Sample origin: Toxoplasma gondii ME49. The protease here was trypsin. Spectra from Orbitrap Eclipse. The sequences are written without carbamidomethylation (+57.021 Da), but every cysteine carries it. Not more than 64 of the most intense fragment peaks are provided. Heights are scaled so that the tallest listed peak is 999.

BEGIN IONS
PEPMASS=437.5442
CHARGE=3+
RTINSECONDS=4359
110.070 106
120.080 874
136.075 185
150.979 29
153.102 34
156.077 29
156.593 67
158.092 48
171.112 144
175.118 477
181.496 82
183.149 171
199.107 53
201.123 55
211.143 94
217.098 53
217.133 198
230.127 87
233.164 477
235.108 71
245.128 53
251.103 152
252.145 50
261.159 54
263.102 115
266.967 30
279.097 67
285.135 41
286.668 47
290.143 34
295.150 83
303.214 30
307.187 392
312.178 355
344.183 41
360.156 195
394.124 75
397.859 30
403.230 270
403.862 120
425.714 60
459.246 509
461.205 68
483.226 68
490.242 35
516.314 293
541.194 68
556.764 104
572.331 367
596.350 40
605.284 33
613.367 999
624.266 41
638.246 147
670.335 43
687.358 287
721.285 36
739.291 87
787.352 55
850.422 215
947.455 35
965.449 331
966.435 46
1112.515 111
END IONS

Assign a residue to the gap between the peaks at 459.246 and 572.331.
Observed difference: 113.085. Matching residue: leucine or isoleucine (L/I). Residue mass: 113.084.

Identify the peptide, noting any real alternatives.
TPFDYDLFHR (99%)

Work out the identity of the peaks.
120.080 (immonium F), 459.246 (y3), 175.118 (y1), 233.164 (int LF-CO), 572.331 (y4), 312.178 (y2), 965.449 (y7), 687.358 (y5), 850.422 (y6), 217.133 (int PF-CO), 360.156 (int PFD), 136.075 (immonium Y), 251.103 (int DY-CO), 638.246 (int PFDYD), 171.112 (a2), 403.862 (y9+++), 263.102 (int FD), 1112.515 (y8), 110.070 (immonium H), 556.764 (y8++), 230.127 (y3++), 739.291 (b6), 295.150 (y2-NH3), 394.124 (int DYD), 235.108 (int FD-CO), 461.205 (b4), 541.194 (int FDYD), 483.226 (y7++), 156.593 (y2++), 279.097 (int DY), 425.714 (y6++), 261.159 (int LF), 245.128 (int PF), 199.107 (b2), 158.092 (y1-NH3), 286.668 (y4++), 670.335 (y5-NH3), 344.183 (y5++), 285.135 (int FH), 624.266 (b5), 721.285 (b6-H2O), 605.284 (y9++)